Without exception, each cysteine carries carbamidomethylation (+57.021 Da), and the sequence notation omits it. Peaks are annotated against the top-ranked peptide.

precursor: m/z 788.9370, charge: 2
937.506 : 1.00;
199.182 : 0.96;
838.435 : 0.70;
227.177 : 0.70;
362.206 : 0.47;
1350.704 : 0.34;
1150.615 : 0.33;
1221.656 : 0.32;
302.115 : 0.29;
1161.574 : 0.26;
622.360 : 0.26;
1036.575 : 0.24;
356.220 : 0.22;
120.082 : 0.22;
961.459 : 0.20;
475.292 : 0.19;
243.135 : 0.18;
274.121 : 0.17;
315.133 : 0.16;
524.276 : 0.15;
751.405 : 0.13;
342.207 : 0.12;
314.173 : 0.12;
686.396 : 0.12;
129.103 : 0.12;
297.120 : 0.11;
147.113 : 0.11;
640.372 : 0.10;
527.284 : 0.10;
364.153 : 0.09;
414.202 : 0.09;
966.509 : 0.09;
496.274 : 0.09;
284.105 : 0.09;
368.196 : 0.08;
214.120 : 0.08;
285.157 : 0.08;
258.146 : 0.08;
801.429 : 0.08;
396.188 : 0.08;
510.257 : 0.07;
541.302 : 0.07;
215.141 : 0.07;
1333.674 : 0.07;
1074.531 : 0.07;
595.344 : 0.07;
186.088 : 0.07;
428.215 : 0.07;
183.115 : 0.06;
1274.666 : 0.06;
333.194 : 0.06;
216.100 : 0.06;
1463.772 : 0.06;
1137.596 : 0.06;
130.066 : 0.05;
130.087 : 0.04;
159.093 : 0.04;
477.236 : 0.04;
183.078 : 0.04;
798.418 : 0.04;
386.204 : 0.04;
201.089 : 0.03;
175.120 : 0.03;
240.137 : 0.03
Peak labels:
120.082: F immonium
129.103: y1-H2O
130.087: y1-NH3
147.113: y1
183.078: int. EA-H2O
186.088: int. AN
199.182: a2
201.089: int. EA
214.120: int. NV
215.141: int. LE-CO
216.100: int. SQ
227.177: b2
243.135: int. LE
258.146: y2-NH3
285.157: int. ANV
297.120: int. EAN-H2O
314.173: int. LEA
315.133: int. EAN
356.220: b3
362.206: y3
364.153: int. SEF
414.202: int. EANV
428.215: int. LEAN
475.292: y4
477.236: int. SEFL
524.276: b5-NH3
541.302: b5
622.360: y5
640.372: b6
751.405: y6
838.435: y7
937.506: y8
1036.575: y9
1150.615: y10
1221.656: y11
1333.674: y12-NH3
1350.704: y12
1463.772: y13
Best match: ILEANVVSEFLSQK
Certainty: very high, 99%
Precursor mass error: +5.5 ppm | Intensity explained: 77% | Backbone bonds with an ion: 12 of 13 | Observed mass: 1575.859 Da

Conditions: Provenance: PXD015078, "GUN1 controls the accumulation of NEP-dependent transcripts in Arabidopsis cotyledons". Species sampled: Arabidopsis thaliana. The sample: strain: Col-0; genotype: wild type; material: seedlings (cotyledons); treatment: lincomycin; time: 6 days after sowing; extract: soluble protein fraction. Proteins were digested with trypsin. Acquired on Q Exactive.